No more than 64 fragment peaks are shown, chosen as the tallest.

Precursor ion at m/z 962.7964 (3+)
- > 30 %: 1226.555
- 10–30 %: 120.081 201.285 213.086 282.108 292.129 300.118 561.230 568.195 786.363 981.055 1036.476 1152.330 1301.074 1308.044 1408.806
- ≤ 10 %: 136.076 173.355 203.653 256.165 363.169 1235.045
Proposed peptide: QYALPGNYEPSDLVIPDVEFSFEEK
Certainty: about even
Observed mass: 2885.367 Da
Peak annotations: 1226.555 -> y10+ | 213.086 -> internal PD | 300.118 -> internal PSD | 292.129 -> b2+ | 561.230 -> internal PGNYE | 282.108 -> internal PSD-H2O | 120.081 -> imm F | 1036.476 -> b9+ | 786.363 -> y6+ | 363.169 -> b3+ | 136.076 -> imm Y

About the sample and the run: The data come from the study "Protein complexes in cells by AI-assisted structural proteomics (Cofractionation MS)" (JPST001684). This sample is of Bacillus subtilis subsp. subtilis str. 168 origin. The sample: strain: 168. The proteins underwent trypsin digestion. Analysis was carried out on Q Exactive.